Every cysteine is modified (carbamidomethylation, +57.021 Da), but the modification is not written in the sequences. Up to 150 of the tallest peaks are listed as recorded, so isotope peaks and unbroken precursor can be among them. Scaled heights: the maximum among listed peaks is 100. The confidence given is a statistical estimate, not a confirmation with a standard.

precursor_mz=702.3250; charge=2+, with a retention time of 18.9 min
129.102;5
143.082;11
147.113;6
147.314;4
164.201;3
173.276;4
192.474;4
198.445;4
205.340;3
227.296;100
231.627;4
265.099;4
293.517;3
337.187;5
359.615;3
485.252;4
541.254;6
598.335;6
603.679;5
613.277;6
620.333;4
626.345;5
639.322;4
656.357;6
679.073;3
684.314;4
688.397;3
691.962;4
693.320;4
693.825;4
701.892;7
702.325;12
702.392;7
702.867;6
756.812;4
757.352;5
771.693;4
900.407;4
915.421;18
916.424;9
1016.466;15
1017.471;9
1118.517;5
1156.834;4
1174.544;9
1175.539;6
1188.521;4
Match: AASGTTGTYQEW(kyn)K (prob. 90%)
PTMs: oxidation to kynurenine on W12
Calculated mass: 1402.6365 Da
Precursor error: -0.7 ppm
Intensity explained: 33%
Protein: Apolipoprotein B-100 (APOB, P04114)
Location: 4133-4145
Order taken from the database: G4-T5, G7-T8, Y9-E11
Explained peaks:
* 915.421 = y(7)
* 1016.466 = y(8)
* 702.325 = precursor^2
* 143.082 = b(2)
* 916.424 = y(7) 13C
* 1174.544 = y(10)
* 1017.471 = y(8) 13C
* 147.113 = y(1)
* 1175.539 = y(10) 13C
* 757.352 = y(5)
* 337.187 = y(2)
* 129.102 = y(1)-H2O
* 693.320 = precursor-H2O^2
* 693.825 = precursor-H2O^2 13C

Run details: Organism of origin: Homo sapiens. Digestion: trypsin. Fragmentation was carried out by HCD, with Orbitrap Exploris 480 as the instrument.